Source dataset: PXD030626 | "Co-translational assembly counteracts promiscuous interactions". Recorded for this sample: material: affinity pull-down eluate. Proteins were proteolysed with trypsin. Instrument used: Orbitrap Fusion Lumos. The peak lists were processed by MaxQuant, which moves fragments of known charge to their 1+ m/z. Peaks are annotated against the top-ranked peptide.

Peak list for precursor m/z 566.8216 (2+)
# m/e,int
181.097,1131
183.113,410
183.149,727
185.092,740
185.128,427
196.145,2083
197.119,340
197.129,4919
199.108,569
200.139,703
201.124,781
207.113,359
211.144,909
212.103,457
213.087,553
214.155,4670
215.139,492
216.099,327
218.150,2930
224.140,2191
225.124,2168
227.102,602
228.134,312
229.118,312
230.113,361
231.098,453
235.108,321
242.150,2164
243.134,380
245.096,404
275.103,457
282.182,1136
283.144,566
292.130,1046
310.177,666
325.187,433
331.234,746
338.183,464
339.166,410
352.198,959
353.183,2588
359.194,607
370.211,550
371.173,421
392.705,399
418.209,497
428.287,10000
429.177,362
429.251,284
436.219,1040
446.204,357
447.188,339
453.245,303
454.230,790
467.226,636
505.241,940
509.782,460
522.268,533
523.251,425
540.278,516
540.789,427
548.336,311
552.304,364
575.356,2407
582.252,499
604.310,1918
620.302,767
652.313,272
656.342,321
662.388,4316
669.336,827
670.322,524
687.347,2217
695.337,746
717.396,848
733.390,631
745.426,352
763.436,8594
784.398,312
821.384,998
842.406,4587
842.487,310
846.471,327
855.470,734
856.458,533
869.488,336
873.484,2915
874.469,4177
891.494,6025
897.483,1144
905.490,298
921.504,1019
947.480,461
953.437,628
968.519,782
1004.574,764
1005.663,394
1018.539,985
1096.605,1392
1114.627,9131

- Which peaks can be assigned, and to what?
  218.150 -> y(2); 331.234 -> y(3); 428.287 -> y(4); 575.356 -> y(5); 662.388 -> y(6); 763.436 -> y(7); 891.494 -> y(8); 1004.574 -> y(9); 242.150 -> b(2); 370.211 -> b(3); 200.139 -> y(2)-H2O; 201.124 -> y(2)-NH3; 745.426 -> y(7)-H2O; 873.484 -> y(8)-H2O; 874.469 -> y(8)-NH3; 224.140 -> b(2)-H2O; 225.124 -> b(2)-NH3; 352.198 -> b(3)-H2O; 353.183 -> b(3)-NH3; 453.245 -> b(4)-H2O; 454.230 -> b(4)-NH3; 540.278 -> b(5)-H2O; 687.347 -> b(6)-H2O; 784.398 -> b(7)-H2O; 897.483 -> b(8)-H2O; 968.519 -> b(9)-H2O; 214.155 -> a(2); 183.149 -> internal PL-CO; 185.128 -> internal LA; 207.113 -> internal SF-CO; 211.144 -> internal PL; 212.103 -> internal QT-H2O; 230.113 -> internal QT; 235.108 -> internal SF; 282.182 -> internal PLA; 429.251 -> internal FPLA

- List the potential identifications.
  {"QLQTSFPLAK": "99%"}

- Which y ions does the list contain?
  y2, y3, y4, y5, y6, y7, y8 and y9.